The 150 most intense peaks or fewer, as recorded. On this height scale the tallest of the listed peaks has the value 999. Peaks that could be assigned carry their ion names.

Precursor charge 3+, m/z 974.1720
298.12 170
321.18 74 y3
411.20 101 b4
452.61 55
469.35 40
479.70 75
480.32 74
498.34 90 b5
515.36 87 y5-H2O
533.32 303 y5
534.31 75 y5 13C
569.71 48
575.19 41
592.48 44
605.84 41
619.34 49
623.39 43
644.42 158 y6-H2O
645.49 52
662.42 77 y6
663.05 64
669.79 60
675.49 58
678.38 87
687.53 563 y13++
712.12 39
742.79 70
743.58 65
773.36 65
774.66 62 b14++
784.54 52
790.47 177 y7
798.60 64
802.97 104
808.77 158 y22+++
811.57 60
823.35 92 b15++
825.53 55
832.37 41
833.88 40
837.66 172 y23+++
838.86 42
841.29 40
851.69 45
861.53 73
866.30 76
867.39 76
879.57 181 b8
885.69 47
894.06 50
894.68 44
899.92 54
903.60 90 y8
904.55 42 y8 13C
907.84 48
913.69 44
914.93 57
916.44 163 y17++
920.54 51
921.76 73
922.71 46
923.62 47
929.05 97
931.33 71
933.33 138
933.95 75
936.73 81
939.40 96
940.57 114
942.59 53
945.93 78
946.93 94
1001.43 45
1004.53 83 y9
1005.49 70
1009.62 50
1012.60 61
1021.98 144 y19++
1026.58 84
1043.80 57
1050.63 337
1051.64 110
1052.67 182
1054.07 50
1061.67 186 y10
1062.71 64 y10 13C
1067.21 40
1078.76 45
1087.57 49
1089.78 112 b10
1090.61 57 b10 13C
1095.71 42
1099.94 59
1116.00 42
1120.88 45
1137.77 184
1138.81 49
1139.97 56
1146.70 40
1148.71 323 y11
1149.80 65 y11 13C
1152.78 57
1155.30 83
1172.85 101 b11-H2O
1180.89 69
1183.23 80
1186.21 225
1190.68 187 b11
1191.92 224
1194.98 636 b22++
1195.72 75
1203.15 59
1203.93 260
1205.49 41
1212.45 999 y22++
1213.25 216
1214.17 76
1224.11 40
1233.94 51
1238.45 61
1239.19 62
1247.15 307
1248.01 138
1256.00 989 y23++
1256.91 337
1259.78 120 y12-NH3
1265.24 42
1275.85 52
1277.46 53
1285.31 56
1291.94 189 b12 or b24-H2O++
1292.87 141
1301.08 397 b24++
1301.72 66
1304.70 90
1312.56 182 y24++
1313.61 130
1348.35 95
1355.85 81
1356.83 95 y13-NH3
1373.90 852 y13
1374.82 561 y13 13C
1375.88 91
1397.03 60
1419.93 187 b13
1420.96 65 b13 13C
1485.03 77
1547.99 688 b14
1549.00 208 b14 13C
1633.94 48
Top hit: [+27.9949]-TPALSPQRPLTTQQPQSGTLKEPDSSK (confidence 85%)
Mods: formylation on the N-terminus; Chemical formula: C124H206N36O45; Monoisotopic mass: 2919.4938 Da; Mass error: +0.1 ppm; Explained intensity: 54%; Bonds covered: 17 of 26; Observed mass: 2919.494 Da; Stretches of unproven order: T1-A3, P6-R8, P9-L10, T12-Q13, P23-D24, S25-K27

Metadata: Species listed for the study: Mus musculus and Rattus norvegicus. The sample: material: brain membrane fraction; treatment: affinity purification with anti-RTN4R; method: Orbitrap Elite, CID top10. The enzyme used for digestion was trypsin. The fragment scans are low resolution (about ±0.5 m/z).